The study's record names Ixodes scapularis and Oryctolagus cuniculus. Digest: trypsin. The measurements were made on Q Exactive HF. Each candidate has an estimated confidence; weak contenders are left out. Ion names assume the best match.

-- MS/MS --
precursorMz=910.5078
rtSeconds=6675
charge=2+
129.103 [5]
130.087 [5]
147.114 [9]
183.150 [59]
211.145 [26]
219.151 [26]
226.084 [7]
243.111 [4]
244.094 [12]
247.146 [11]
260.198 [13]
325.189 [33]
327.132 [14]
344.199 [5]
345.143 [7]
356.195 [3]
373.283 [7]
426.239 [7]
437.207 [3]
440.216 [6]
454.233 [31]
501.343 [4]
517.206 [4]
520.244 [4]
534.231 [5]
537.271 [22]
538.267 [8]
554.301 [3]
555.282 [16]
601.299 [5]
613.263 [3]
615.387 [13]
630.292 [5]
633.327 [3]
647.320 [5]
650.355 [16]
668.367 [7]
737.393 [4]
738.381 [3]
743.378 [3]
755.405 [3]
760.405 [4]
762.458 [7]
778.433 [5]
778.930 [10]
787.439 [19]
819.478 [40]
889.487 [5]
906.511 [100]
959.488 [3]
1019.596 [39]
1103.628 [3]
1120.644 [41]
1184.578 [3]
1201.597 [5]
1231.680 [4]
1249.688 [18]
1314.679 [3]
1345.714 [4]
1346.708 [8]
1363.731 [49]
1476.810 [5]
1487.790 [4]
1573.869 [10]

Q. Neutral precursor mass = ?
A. 1819.001 Da, i.e. (m/z − 1.00728) × 2.

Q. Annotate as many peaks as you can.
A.
mz,ion
147.114,y1
260.198,y2
373.283,y3
501.343,y4
615.387,y5
762.458,y6
819.478,y7
906.511,y8
1019.596,y9
1120.644,y10
1249.688,y11
1363.731,y12
1476.810,y13
1573.869,y14
787.439,y14 2+
247.146,b2
344.199,b3
129.103,y1-H2O
130.087,y1-NH3
889.487,y8-NH3
1231.680,y11-H2O
1345.714,y12-H2O
1346.708,y12-NH3
778.433,y14-H2O 2+
778.930,y14-NH3 2+
554.301,b5-NH3
219.151,a2
183.150,int(PI-CO)
211.145,int(PI)
226.084,int(NE-H2O)
243.111,int(NQ)
244.094,int(NE)
325.189,int(PIN)
327.132,int(NET-H2O)
345.143,int(NET)
356.195,int(NQI)
454.233,int(PINE)
555.282,int(PINET)
668.367,int(PINETI)

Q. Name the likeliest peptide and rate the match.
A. FVPINETISGFNQILK
ID confidence: 99%
Competing matches: nothing close